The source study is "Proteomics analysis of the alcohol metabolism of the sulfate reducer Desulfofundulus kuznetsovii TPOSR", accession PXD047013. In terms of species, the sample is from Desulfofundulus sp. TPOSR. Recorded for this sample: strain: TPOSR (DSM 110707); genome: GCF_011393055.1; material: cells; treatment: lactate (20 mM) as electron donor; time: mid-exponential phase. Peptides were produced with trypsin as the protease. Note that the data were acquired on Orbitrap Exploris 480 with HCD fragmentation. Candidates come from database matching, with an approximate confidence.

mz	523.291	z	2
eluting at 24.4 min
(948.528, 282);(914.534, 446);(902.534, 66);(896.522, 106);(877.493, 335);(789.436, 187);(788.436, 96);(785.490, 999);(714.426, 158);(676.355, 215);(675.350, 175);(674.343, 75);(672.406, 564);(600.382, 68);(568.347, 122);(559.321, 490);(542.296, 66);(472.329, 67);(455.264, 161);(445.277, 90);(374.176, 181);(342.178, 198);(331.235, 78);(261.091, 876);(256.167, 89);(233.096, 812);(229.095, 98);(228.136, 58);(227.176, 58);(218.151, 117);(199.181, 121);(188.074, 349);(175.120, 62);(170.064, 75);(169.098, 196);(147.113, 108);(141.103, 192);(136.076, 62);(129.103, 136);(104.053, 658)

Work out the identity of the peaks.
y1 = 147.113; y2 = 218.151; y3 = 331.235; y4 = 445.277; y5 = 559.321; y6 = 672.406; y7 = 785.490; y8 = 914.534; b2 = 261.091; b3 = 374.176; y1-H2O = 129.103; y5-NH3 = 542.296; y8-H2O = 896.522; a2 = 233.096; internal-LI-CO = 199.181; internal-LI = 227.176; internal-IN = 228.136; internal-NN = 229.095; internal-INN = 342.178; internal-LINN = 455.264; imm M = 104.053

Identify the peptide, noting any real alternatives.
MELINNIAK (99%)

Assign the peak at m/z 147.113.
Peak m/z 147.113 -> y1: the last residue (K), charge 1+.

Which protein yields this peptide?
ATP synthase subunit beta (atpD, A0A6N7IV67, Desulfofundulus thermobenzoicus), residues 162 to 170 (other genes whose proteins hold it: 1).

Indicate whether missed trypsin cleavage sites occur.
No site was missed.

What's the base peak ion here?
It is y7 at m/z 785.490: the last 7 residues (LINNIAK), charge 1+.